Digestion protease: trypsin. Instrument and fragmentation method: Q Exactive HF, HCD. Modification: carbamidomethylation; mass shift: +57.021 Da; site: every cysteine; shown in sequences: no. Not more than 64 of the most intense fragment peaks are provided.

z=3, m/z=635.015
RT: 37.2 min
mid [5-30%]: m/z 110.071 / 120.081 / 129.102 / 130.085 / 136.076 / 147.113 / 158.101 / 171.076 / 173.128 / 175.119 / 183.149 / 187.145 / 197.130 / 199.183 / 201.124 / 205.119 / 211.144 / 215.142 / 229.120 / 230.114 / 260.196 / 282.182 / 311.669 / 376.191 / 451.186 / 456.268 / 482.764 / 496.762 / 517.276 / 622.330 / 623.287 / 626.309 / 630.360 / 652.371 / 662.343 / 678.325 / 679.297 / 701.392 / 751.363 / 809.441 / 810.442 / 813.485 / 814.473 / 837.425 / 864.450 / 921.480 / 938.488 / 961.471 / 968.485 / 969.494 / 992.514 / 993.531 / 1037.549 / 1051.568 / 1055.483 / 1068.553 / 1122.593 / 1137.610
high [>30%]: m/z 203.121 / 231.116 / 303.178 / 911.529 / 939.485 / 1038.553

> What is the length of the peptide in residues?
17 amino acid residues.

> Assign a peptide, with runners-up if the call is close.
{"KLDAGHELQPLAIVDQR": 0.99}

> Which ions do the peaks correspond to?
y1 +R (175.119), y2 +Q (303.178), y4 +VD (517.276), y5 +I (630.360), y6 +A (701.392), y7 +L (814.473), y8 +P (911.529), y8++ (456.268), b6 (622.330), b6++ (311.669), b7 +E (751.363), b7++ (376.191), b8 +L (864.450), b9 +Q (992.514), b9++ (496.762), int(PLA) (282.182), Imm-H (110.071)

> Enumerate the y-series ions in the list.
y1, y2, y4, y5, y6, y7 and y8.

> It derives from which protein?
Gap junction alpha-1 protein (GJA1, P18246), residues 347 to 363.